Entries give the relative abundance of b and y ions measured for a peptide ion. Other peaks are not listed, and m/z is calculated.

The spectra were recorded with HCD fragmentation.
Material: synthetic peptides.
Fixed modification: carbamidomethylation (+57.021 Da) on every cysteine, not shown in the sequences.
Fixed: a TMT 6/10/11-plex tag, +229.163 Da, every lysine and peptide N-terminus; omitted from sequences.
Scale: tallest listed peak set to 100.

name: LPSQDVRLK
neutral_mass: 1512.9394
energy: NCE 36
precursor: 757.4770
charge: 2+
MZ: [343.254, 372.768, 376.276, 430.282, 440.307, 489.360, 513.301, 527.339, 569.843, 586.353, 645.461, 655.398, 744.529, 770.425, 859.556, 869.493, 1074.647, 1171.700]
rel_int: [75, 10, 22, 1, 1, 6, 5, 2, 2, 23, 3, 2, 87, 47, 2, 2, 3, 100]
ion: ["b1", "y4++", "y1", "y5++", "b2", "y2", "b7++", "b3", "b8++", "y8++", "y3", "b4", "y4", "b5", "y5", "b6", "y7", "y8"]

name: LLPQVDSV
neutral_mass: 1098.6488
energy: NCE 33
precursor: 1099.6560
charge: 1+
MZ: [205.118, 343.254, 419.214, 456.338, 553.391, 644.325, 681.450, 757.409, 780.518, 895.545]
rel_int: [2, 82, 1, 100, 2, 14, 11, 2, 4, 4]
ion: ["y2", "b1", "y4", "b2", "b3", "y6", "b4", "y7", "b5", "b6"]

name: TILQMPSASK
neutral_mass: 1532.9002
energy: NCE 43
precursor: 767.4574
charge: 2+
MZ: [331.218, 376.276, 444.302, 463.308, 489.268, 534.345, 557.386, 621.377, 685.445, 718.430, 816.485, 849.470, 977.529, 1090.613, 1203.697]
rel_int: [100, 29, 77, 24, 2, 16, 60, 10, 64, 78, 11, 15, 4, 4, 2]
ion: ["b1", "y1", "b2", "y2", "y7++", "y3", "b3", "y4", "b4", "y5", "b5", "y6", "y7", "y8", "y9"]

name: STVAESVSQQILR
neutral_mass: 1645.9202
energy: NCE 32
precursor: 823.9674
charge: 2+
MZ: [175.119, 288.203, 317.202, 401.287, 418.250, 517.318, 529.346, 588.355, 657.404, 717.398, 744.436, 804.430, 843.505, 903.498, 930.537, 990.531, 1059.579, 1118.589, 1130.616, 1229.685, 1246.648, 1330.733, 1359.732, 1472.816]
rel_int: [83, 12, 63, 10, 53, 67, 9, 47, 11, 61, 30, 51, 18, 49, 65, 30, 43, 19, 100, 41, 33, 56, 19, 29]
ion: ["y1", "y2", "b1", "y3", "b2", "b3", "y4", "b4", "y5", "b5", "y6", "b6", "y7", "b7", "y8", "b8", "y9", "b9", "y10", "y11", "b10", "y12", "b11", "b12"]

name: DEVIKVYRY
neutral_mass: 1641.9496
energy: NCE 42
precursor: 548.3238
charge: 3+
MZ: [182.081, 338.182, 345.197, 474.240, 479.290, 501.246, 522.329, 535.832, 571.863, 573.308, 585.366, 600.314, 649.887, 653.395, 686.392, 957.572, 1070.656]
rel_int: [7, 12, 30, 67, 5, 9, 100, 3, 27, 72, 6, 9, 14, 25, 34, 7, 4]
ion: ["y1", "y2", "b1", "b2", "y5++", "y3", "b5++", "y6++", "b6++", "b3", "y7++", "y4", "y8++", "b7++", "b4", "y5", "y6"]

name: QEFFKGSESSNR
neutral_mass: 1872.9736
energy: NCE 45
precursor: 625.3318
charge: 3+
MZ: [120.081, 175.119, 232.117, 289.162, 358.229, 376.194, 463.226, 487.271, 547.294, 569.837, 592.269, 598.347, 620.828, 634.340, 641.863, 679.301, 694.362, 736.322, 749.901, 758.883, 781.408, 850.438, 1093.580, 1240.648]
rel_int: [70, 100, 1, 14, 71, 12, 56, 95, 3, 11, 7, 10, 5, 59, 8, 9, 3, 35, 3, 3, 31, 6, 6, 4]
ion: ["F immonium", "y1", "y4++", "y2", "b1", "y3", "y4", "b2", "y8++", "b5++", "y5", "b6++", "y9++", "b3", "b7++", "y6", "y10++", "y7", "b9++", "y11++", "b4", "b11++", "y8", "y9"]